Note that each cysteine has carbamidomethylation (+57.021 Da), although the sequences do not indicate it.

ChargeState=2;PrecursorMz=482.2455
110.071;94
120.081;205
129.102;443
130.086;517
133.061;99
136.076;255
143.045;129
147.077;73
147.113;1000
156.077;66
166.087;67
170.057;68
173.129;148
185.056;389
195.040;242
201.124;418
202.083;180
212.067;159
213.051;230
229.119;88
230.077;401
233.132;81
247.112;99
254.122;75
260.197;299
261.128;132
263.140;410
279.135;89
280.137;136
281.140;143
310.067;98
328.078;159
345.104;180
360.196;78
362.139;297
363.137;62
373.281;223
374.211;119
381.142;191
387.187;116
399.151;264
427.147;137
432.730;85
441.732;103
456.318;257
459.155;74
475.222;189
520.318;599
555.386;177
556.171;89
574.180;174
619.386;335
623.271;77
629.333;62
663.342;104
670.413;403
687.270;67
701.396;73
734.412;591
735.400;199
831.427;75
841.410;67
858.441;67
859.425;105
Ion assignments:
  129.102 y1-H2O
  130.086 y1-NH3
  147.113 y1
  202.083 a2
  212.067 b2-H2O
  213.051 b2-NH3
  230.077 b2
  233.132 internal M[+15.9949]L-CO
  247.112 internal VM[+15.9949]
  260.197 y2
  261.128 internal M[+15.9949]L
  328.078 b3-NH3
  345.104 b3
  360.196 internal VM[+15.9949]L
  362.139 internal DVM[+15.9949]
  373.281 y3
  374.211 internal M[+15.9949]LI
  427.147 b4-NH3
  456.318 y4-CH4SO
  475.222 internal DVM[+15.9949]L
  520.318 y4
  555.386 y5-CH4SO
  574.180 b5-NH3
  619.386 y5
  670.413 y6-CH4SO
  687.270 b6-NH3
  734.412 y6
  831.427 y7-NH3
Candidates, best first:
  DNDVM[+15.9949]LIK (0.99)
Precursor mass error: +2.2 ppm | Share of listed intensity explained: 60% | Backbone bonds with an ion: 6 of 7 | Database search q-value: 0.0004 | Neutral mass: 962.476 Da

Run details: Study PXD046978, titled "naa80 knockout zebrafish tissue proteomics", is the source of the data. Sample origin: Danio rerio. Experimental condition: material: gut; genotype: wild type. Digestion was done with trypsin. Mass spectrometer Orbitrap Exploris 480, fragmentation HCD.